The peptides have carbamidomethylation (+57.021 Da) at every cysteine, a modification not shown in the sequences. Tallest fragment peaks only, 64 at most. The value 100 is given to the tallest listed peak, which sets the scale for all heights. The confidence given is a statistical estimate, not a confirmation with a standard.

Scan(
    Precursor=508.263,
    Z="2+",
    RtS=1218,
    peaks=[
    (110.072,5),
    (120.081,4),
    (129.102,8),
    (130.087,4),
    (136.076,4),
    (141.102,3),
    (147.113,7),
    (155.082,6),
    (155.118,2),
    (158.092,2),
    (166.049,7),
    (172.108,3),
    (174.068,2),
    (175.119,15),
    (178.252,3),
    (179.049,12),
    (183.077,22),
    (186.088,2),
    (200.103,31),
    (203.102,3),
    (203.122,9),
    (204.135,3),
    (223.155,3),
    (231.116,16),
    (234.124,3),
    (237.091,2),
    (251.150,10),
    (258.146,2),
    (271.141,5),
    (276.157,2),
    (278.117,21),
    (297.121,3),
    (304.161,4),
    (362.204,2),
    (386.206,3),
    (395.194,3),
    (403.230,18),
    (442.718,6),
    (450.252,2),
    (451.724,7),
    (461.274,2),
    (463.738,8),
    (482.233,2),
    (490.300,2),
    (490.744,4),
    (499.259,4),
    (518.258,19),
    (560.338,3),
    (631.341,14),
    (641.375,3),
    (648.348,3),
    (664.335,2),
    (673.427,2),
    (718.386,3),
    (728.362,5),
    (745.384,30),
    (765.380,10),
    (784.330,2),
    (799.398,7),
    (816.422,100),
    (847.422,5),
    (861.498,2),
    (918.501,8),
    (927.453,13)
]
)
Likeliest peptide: AQANLDVER, 99%
Theoretical neutral mass: 1014.5094 Da
Share of listed intensity explained: 58%
Cleavages seen: 7 of 8
Precursor neutral mass: 1014.511 Da
Identified fragments: 175.119 y1 | 304.161 y2 | 403.230 y3 | 518.258 y4 | 631.341 y5 | 745.384 y6 | 816.422 y7 | 200.103 b2 | 271.141 b3 | 158.092 y1-NH3 | 386.206 y3-NH3 | 728.362 y6-NH3 | 799.398 y7-NH3 | 927.453 y8-NH3 | 463.738 y8-H2O++ | 183.077 b2-NH3 | 172.108 a2 | 499.259 p-H2O++ | 186.088 int. AN

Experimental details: Organism: Moorella thermoacetica ATCC 39073. Proteins extracted with 1% SDS and 8 M urea, sonicated, trypsin digested, C18 spin column cleanup; EASY-nano-LC 1200 coupled to Orbitrap Fusion Lumos, DDA, label-free. Experimental condition: strain: ATCC 39073. Digestion: trypsin. Acquisition: HCD on Orbitrap Fusion Lumos.